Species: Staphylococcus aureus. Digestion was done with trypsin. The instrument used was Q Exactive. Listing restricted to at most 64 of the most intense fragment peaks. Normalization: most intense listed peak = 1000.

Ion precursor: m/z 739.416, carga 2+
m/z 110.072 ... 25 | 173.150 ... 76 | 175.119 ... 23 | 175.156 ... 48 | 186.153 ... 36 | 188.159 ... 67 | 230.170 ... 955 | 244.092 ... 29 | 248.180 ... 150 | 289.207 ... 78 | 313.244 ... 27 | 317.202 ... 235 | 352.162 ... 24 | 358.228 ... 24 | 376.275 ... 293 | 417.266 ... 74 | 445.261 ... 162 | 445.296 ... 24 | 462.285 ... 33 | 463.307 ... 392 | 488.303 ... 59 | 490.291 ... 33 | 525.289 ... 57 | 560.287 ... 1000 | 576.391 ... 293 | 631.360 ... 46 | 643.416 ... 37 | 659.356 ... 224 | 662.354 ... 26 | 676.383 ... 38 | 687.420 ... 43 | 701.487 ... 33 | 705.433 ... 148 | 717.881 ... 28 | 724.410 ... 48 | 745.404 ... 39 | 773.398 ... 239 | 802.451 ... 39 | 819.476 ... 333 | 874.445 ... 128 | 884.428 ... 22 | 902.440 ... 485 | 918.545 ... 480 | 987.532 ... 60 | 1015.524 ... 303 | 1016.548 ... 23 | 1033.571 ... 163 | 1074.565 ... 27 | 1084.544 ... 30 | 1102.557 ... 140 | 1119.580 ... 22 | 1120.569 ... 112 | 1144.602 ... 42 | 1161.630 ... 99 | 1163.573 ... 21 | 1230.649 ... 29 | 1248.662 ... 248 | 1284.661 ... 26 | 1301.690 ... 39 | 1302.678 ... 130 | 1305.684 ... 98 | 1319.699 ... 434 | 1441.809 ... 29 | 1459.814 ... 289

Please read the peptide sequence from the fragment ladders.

The precursor ion (m/z 739.416, charge 2+) has a neutral mass of 1476.817 Da.

y ions, from the C-terminus, starting at water plus a proton (19.018):
y1 376.275: +357.257 = K(+229.16)
y2 463.307: +87.032 = S
y3 576.391: +113.084 = L/I
y4 705.433: +129.042 = E
y5 819.476: +114.043 = N
y6 918.545: +99.069 = V
y7 1033.571: +115.026 = D
y8 1161.630: +128.059 = Q
Difference between MH+ and the last y ion: 316.19 = S with the terminal +229.16

b ladder (N-terminus first), start = proton (1.007):
b1 317.202: +316.195 = S with the terminal +229.16
b2 445.261: +128.059 = Q
b3 560.287: +115.026 = D
b4 659.356: +99.069 = V
b5 773.398: +114.042 = N
b6 902.440: +129.042 = E
b7 1015.524: +113.084 = L/I
b8 1102.557: +87.033 = S
Subtracting water and the last b ion from MH+: 357.26 = K(+229.16)

The peptide matched here is [TMT6plex]-SQDVNELSK[TMT6plex]; its mass is calculated as 1476.819 Da. Telling L from I takes more than these masses.

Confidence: 99%
Peak labels: 230.170 -> tag ion; 244.092 -> internal QD; 289.207 -> a1; 317.202 -> b1; 376.275 -> y1; 417.266 -> a2; 445.261 -> b2; 445.296 -> y2-H2O; 463.307 -> y2; 560.287 -> b3; 576.391 -> y3; 631.360 -> a4; 659.356 -> b4; 687.420 -> y4-H2O; 705.433 -> y4; 745.404 -> a5; 773.398 -> b5; 802.451 -> y5-NH3; 819.476 -> y5; 874.445 -> a6; 884.428 -> b6-H2O; 902.440 -> b6; 918.545 -> y6; 987.532 -> a7; 1015.524 -> b7; 1016.548 -> y7-NH3; 1033.571 -> y7; 1074.565 -> a8; 1084.544 -> b8-H2O; 1102.557 -> b8; 1144.602 -> y8-NH3; 1161.630 -> y8